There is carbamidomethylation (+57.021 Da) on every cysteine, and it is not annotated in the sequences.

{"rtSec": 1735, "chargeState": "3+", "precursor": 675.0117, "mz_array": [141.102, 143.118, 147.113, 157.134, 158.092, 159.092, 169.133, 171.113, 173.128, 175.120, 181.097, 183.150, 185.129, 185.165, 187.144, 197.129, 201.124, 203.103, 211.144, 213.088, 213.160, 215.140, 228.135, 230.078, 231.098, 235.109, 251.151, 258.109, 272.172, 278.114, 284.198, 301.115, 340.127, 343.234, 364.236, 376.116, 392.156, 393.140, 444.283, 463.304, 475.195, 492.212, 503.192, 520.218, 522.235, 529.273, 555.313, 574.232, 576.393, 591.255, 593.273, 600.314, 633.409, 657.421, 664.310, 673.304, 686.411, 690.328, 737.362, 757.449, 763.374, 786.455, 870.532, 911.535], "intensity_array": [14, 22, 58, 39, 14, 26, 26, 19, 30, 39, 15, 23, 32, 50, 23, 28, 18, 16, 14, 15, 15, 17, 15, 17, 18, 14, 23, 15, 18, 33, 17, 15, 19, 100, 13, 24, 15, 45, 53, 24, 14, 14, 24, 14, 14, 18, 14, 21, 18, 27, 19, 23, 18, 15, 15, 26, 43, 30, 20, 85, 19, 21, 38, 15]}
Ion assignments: y1 (147.113), y3 (343.234), y4 (444.283), y6 (686.411), y7 (757.449), y8 (870.532), b4 (520.218), b5 (591.255), b6 (690.328), y5-H2O (555.313), b3-NH3 (340.127), b4-NH3 (503.192), b5-NH3 (574.232), int(NDA) (301.115), int(NNY) (392.156), int(YND) (393.140), int(VYND) (492.212)
Likeliest peptide: QNNYAVYNDAIAIETPVK
Match confidence: confident
Other candidates: n/a
Modified residues: none; Chemical formula: C90H139N23O30; Error: +3.7 ppm; Intensity explained: 39%; Bond coverage: 9 of 17; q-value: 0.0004; Observed mass: 2022.013 Da; Order taken from the database: Q1-Y4, Y7-A10, I13-E14, P16-V17

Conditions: Derived from Nitrospira moscoviensis. Digestion protease: trypsin. Mass spectrometer: Q Exactive.